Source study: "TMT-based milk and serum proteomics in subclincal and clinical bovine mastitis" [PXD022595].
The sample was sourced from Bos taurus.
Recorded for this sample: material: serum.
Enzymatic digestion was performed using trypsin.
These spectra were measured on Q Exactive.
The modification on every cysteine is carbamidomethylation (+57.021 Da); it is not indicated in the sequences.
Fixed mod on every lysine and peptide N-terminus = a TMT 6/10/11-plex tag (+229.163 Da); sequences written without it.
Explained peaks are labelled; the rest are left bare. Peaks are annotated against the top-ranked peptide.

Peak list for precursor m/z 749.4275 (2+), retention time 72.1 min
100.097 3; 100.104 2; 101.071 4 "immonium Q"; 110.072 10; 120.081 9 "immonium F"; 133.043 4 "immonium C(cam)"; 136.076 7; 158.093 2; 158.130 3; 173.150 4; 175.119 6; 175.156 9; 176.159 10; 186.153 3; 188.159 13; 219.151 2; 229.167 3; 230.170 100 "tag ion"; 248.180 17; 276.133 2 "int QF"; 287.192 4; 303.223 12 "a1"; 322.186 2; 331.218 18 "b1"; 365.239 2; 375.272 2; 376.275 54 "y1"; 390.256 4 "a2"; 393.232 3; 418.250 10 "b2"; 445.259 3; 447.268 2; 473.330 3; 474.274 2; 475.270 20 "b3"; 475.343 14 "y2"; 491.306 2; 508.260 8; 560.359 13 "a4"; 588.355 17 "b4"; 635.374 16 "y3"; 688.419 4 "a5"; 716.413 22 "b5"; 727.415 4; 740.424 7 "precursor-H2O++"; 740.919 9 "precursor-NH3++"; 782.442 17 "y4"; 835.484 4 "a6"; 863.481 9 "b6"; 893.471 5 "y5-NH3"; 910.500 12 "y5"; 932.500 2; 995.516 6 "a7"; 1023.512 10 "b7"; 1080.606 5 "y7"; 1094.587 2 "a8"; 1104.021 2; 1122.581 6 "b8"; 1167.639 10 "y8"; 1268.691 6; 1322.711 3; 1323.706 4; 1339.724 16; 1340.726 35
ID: TSGIQFCVK, 99%
Modified residues: only the fixed ones
Molecular formula: C61[13C]8H114N14[15N]2O18S
Precursor error: -1.5 ppm
Matched intensity: 68%
Source protein: Complement component 5 (C5, A0A0F6QMJ3)
Order taken from the database: none